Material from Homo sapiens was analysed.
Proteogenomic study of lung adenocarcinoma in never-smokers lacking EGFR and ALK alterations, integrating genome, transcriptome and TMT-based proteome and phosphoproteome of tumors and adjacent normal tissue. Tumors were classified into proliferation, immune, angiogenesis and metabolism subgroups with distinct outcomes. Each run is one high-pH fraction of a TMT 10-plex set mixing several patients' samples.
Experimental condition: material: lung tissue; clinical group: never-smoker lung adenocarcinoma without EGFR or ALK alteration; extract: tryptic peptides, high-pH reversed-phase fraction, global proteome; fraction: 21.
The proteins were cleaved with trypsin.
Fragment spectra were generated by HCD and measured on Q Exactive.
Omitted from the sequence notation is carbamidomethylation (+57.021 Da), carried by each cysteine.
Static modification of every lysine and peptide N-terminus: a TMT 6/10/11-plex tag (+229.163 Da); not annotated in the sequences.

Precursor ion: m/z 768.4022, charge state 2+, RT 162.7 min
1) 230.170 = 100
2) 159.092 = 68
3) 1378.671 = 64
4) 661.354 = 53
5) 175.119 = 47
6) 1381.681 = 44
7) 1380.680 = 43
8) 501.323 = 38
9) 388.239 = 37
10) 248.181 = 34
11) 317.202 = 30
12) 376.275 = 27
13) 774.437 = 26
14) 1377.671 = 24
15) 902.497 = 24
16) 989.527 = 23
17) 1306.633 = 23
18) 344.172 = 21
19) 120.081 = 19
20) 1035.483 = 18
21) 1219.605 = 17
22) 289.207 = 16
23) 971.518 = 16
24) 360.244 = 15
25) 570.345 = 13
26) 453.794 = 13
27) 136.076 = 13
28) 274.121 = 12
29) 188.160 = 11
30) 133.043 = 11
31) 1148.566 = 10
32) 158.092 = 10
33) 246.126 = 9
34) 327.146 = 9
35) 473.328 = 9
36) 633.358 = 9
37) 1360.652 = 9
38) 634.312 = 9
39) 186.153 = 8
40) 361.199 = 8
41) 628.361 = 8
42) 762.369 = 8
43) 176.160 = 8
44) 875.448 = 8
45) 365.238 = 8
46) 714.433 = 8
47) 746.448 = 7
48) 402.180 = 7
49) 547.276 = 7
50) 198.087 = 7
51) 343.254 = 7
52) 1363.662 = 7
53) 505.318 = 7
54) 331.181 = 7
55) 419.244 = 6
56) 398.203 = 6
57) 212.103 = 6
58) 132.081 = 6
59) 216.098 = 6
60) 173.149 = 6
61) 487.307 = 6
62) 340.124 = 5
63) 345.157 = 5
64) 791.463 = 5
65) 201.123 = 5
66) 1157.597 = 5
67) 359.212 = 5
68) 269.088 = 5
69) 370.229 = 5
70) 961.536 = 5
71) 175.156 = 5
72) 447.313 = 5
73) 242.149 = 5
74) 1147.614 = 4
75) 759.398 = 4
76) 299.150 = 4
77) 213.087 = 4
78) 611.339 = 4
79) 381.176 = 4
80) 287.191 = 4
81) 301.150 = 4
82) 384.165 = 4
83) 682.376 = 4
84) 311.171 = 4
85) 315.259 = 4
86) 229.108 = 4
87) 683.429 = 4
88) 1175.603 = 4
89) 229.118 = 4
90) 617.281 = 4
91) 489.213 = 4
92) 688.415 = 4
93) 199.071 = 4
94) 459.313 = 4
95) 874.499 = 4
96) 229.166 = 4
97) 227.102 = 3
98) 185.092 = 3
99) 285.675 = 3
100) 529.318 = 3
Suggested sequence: SAICIQSWWR (confident)
PTMs: only the fixed ones
Elemental formula: C67[13C]4H107N18[15N]O17S
Calculated mass: 1534.7918 Da
Precursor mass error: -1.2 ppm
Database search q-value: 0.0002
Observed mass: 1534.790 Da
Marked peaks:
230.17,tag ion
159.09,Imm-W
661.35,b4+
175.12,y1+
501.32,b3+
388.24,b2+
317.20,b1+
774.44,b5+
902.50,b6+
989.53,b7+
344.17,y2-NH3+
1035.48,y7+
1219.61,y9+
289.21,a1+
971.52,b7-H2O+
360.24,a2+
274.12,int IC
133.04,Imm-C(cam)
1148.57,y8+
158.09,y1-NH3+
246.13,int IC-CO
473.33,a3+
633.36,a4+
634.31,y4+
361.20,y2+
762.37,y5+
875.45,y6+
746.45,a5+
402.18,int CIQ
547.28,y3+
198.09,int QS-H2O
216.10,int QS
345.16,int AIC
1157.60,b8-H2O+
370.23,b2-H2O+
961.54,a7+
242.15,int IQ
1147.61,a8+
759.40,precursor-H2O++
1175.60,b8+
617.28,y4-NH3+
489.21,int CIQS
874.50,a6+